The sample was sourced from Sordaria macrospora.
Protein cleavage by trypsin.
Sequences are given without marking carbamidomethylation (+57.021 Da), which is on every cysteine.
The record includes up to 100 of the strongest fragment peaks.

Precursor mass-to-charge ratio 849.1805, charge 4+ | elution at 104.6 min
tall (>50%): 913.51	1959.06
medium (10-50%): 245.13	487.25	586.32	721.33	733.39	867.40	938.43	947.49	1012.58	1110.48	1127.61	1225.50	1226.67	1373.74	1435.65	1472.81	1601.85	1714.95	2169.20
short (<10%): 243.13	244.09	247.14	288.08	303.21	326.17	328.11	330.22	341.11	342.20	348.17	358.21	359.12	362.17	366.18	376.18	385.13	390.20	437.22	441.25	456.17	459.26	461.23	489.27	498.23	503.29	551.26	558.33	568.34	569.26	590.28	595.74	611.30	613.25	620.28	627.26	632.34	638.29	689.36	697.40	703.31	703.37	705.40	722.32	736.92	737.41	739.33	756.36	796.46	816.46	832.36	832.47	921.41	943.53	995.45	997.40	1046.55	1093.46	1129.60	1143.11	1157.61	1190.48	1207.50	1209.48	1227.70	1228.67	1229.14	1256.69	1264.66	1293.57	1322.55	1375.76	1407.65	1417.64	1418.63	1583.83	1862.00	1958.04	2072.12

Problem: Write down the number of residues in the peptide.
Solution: It has 31 residues.

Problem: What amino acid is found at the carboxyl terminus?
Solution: Arginine, symbol R.

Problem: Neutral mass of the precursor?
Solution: First m/z − 1.00728, then × 4: 3392.693 Da.

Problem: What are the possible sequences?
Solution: DLHANSTQAGDDPLPFIEVFVDVPLAEAEKR
Confidence in the match: near certain

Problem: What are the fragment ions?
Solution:
- 243.13: IE internal
- 244.09: AGD internal
- 245.13: PF internal
- 247.14: VF internal
- 288.08: GDD internal
- 303.21: y2
- 326.17: DPL internal
- 328.11: DDP internal
- 342.20: IEV internal
- 348.17: b3-H2O
- 358.21: LPF internal
- 359.12: AGDD internal
- 362.17: FVD internal
- 366.18: b3
- 376.18: EVF internal
- 385.13: GDDP internal
- 390.20: FIE internal
- 437.22: b4
- 487.25: PFIE internal
- 489.27: FIEV internal
- 498.23: b10^2
- 503.29: y4
- 551.26: b5
- 586.32: PFIEV internal
- 611.30: PLAEAE internal
- 613.25: b12^2
- 620.28: b6-H2O
- 632.34: y5
- 638.29: b6
- 703.37: y6
- 721.33: b7-H2O
- 722.32: b7-NH3
- 733.39: PFIEVF internal
- 736.92: y13^2
- 739.33: b7
- 816.46: y7
- 867.40: b8
- 913.51: y8
- 921.41: b9-NH3
- 938.43: b9
- 995.45: b10
- 1012.58: y9
- 1093.46: b11-NH3
- 1110.48: b11
- 1127.61: y10
- 1207.50: b12-H2O
- 1225.50: b12
- 1226.67: y11
- 1322.55: b13
- 1373.74: y12
- 1407.65: a14
- 1417.64: b14-H2O
- 1418.63: b14-NH3
- 1435.65: b14
- 1472.81: y13
- 1583.83: y14-H2O
- 1601.85: y14
- 1714.95: y15
- 1862.00: y16
- 1959.06: y17
- 2072.12: y18
- 2169.20: y19

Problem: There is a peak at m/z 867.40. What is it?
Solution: The annotation at m/z 867.40 is b8, which stands for the first 8 residues (DLHANSTQ), charge 1+.

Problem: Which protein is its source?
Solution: Adenylyl-sulfate kinase (SMACR_08456, A0A8S8ZC33), residues 116 to 146.